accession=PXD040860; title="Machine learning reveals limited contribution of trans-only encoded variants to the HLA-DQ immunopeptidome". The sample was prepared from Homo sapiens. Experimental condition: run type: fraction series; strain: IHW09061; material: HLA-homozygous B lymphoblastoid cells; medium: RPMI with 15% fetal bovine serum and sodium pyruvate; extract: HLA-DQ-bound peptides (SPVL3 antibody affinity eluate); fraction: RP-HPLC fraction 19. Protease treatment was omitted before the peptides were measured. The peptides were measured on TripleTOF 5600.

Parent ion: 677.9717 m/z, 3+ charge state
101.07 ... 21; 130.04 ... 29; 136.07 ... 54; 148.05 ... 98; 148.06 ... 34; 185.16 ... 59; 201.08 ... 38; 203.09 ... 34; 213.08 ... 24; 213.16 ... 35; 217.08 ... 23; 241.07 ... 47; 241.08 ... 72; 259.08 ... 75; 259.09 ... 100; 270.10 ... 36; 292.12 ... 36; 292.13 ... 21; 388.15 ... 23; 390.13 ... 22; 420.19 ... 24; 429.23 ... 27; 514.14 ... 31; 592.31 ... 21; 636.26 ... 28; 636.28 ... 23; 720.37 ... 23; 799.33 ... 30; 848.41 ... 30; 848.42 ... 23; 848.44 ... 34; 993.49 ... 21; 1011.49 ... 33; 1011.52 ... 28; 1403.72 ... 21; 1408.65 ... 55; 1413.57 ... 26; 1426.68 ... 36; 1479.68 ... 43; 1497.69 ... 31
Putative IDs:
1. LVSEYQQYQDATAEEEE - 99%
PTMs: none; Error: +16.7 ppm; Share of listed intensity explained: 45%; Bonds covered: 9 of 16; Neutral mass: 2030.893 Da
Fragment ions: 148.06 y1; 213.16 b2; 429.23 b4; 592.31 b5; 720.37 b6; 848.41 b7; 1011.49 b8; 1426.68 b12; 1497.69 b13; 130.04 y1-H2O; 259.09 y2-H2O; 388.15 y3-H2O; 993.49 b8-H2O; 1408.65 b12-H2O; 1479.68 b13-H2O; 185.16 a2; 292.13 int(YQ); 420.19 int(YQQ); 101.07 immonium Q